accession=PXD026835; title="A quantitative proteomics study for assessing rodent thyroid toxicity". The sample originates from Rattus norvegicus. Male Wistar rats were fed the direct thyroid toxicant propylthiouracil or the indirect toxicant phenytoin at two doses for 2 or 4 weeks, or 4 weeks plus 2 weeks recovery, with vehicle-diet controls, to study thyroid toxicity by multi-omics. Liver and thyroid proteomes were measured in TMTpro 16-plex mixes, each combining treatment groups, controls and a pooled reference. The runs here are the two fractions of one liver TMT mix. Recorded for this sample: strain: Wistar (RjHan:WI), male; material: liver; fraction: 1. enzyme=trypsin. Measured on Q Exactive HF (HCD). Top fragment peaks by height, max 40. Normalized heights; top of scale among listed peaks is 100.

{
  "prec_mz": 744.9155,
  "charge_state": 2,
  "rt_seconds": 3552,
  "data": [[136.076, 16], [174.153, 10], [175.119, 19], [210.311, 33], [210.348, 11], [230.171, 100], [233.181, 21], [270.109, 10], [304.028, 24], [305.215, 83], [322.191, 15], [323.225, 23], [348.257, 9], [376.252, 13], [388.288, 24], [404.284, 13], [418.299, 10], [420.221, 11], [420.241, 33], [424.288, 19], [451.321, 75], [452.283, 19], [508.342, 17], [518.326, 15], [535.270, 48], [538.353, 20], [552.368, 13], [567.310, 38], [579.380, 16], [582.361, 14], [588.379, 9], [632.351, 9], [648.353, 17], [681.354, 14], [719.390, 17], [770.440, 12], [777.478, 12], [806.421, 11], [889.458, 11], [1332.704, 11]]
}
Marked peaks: 451.32 y1, 582.36 y2, 770.44 y4, 420.24 b1, 535.27 b2, 648.35 b3, 719.39 b4, 806.42 b5, 889.46 b6-H2O, 305.22 whole tag
Top hit: (+304.21)-DDLASTMK(+304.21)
Reliability: near certain
Competing matches: nothing close
PTMs: a TMTpro tag on the N-terminus and a TMTpro tag on K8 | Chemical formula: C51[13C]14H111N11[15N]4O21S | Theoretical neutral mass: 1487.8151 Da | Mass error: +0.9 ppm | From protein: Galactose-1-phosphate uridylyltransferase (Galt, P43424) | Neutral mass: 1487.816 Da